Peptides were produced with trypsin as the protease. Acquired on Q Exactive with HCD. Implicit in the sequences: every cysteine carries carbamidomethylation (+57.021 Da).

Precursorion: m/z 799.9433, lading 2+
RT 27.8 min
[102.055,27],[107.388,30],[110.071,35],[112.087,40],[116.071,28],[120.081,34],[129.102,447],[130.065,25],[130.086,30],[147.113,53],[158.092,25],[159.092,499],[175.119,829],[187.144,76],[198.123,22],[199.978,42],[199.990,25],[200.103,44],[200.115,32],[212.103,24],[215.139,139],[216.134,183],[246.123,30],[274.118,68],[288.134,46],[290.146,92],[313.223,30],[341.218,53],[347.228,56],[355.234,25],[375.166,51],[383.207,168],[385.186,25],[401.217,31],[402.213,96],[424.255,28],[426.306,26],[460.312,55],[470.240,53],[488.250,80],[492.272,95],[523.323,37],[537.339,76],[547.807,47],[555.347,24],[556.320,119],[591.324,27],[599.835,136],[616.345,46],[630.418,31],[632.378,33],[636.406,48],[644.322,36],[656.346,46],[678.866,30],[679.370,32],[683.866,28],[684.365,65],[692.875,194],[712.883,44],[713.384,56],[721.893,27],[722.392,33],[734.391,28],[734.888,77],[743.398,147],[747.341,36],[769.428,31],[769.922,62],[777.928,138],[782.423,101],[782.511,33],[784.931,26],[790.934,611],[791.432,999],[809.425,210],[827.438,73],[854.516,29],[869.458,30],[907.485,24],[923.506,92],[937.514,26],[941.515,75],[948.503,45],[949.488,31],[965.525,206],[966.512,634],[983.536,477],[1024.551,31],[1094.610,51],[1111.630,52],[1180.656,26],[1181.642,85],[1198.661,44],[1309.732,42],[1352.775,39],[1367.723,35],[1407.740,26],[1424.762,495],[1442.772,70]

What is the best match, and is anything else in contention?
ITWSKPNVNLRDR
Estimated confidence: 99%
Lower-ranked matches: none

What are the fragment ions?
112.087 imm R-NH3
158.092 y_1-NH3
159.092 imm W
175.119 y_1
187.144 a_2
198.123 int. SK-H2O
212.103 int. PN
215.139 b_2
216.134 int. SK
246.123 int. WS-CO
274.118 int. WS
288.134 int. TW
290.146 y_2
375.166 int. TWS
383.207 b_3-H2O
401.217 b_3
402.213 int. WSK
470.240 b_4-H2O
488.250 b_4
492.272 y_8 2+
547.807 y_9-NH3 2+
556.320 y_9 2+
591.324 y_10-NH3 2+
599.835 y_10 2+
616.345 b_5
656.346 y_5-NH3
683.866 y_11-H2O 2+
684.365 y_11-NH3 2+
692.875 y_11 2+
712.883 b_12 2+
713.384 b_12 2+ isotope
734.391 y_12-H2O 2+
734.888 y_12-NH3 2+
743.398 y_12 2+
790.934 p-H2O 2+
791.432 p-NH3 2+
809.425 b_7-H2O
827.438 b_7
869.458 y_7-NH3
965.525 y_8-H2O
966.512 y_8-NH3
983.536 y_8
1094.610 y_9-NH3
1111.630 y_9
1180.656 y_10-H2O
1181.642 y_10-NH3
1198.661 y_10
1309.732 b_11
1367.723 y_11-NH3
1407.740 b_12-NH3
1424.762 b_12

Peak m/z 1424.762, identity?
m/z 1424.762 is identified as b_12, representing the first 12 residues (ITWSKPNVNLRD), charge 1+.

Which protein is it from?
Titin (TTN, Q8WZ42), residues 20652 to 20664.

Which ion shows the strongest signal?
The ion p-NH3 2+ accounts for m/z 791.432: the whole peptide after loss of ammonia.